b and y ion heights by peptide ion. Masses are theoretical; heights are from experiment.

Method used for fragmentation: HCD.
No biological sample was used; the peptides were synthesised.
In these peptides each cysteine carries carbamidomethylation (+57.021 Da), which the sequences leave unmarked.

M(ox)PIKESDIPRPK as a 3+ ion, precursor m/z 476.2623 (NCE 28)
147.113 4 y1
244.166 2 y2
245.095 2 b2
249.163 20 y4^2
305.705 16 y5^2
308.162 1 b5^2
351.678 1 b6^2
358.180 4 b3
400.267 2 y3
406.735 2 y7^2
409.192 17 b7^2
465.734 6 b8^2
471.256 6 y8^2
486.274 1 b4
497.319 100 y4
535.304 8 y9^2
591.846 5 y10^2
610.404 6 y5
615.317 3 b5
640.372 20 y11^2
702.349 1 b6
725.430 2 y6
812.462 2 y7
817.376 23 b7
930.460 2 b8
941.505 2 y8
1069.600 1 y9

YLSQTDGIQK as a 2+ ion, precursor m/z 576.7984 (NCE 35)
147.113 16 y1
275.171 14 y2
277.155 31 b2
364.187 2 b3
388.255 4 y3
395.209 2 y7^2
445.277 26 y4
560.304 11 y5
661.352 32 y6
789.410 9 y7
876.442 100 y8
989.526 9 y9

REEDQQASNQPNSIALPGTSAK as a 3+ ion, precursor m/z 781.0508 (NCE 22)
147.113 2 y1
280.656 3 y6^2
393.672 6 b6^2
415.194 3 b3
429.191 12 b7^2
472.707 11 b8^2
529.729 16 b9^2
530.221 11 b4
560.304 78 y6
578.322 100 y12^2
593.758 90 b10^2
642.351 4 y13^2
658.279 4 b5
673.388 22 y7
742.822 18 b13^2
744.425 66 y8
786.338 16 b6
799.364 12 b14^2
834.882 25 b15^2
857.509 10 y9
891.424 17 b16^2
944.407 14 b8
944.541 14 y10
968.461 4 b18^2
1155.637 73 y12
1186.508 55 b10

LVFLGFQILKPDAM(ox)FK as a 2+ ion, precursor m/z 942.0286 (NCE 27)
147.113 16 y1
213.160 45 b2
294.181 16 y2
360.228 59 b3
441.217 10 y3
473.312 9 b4
512.254 39 y4
530.334 19 b5
705.876 39 y12^2
724.333 100 y6
762.418 37 y13^2
805.461 32 b7
835.952 88 y14^2
852.428 44 y7
885.487 31 y15^2
918.545 43 b8
965.512 60 y8
1031.629 28 b9
1078.597 34 y9
1206.655 24 y10
1353.724 18 y11
1371.803 17 b12
1410.745 50 y12

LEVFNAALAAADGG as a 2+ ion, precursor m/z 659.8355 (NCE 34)
133.061 79 y2
243.134 100 b2
248.088 79 y3
319.125 32 y4
342.202 42 b3
390.162 24 y5
461.199 21 y6
674.351 27 b6
745.388 59 b7
858.472 36 b8
929.509 25 b9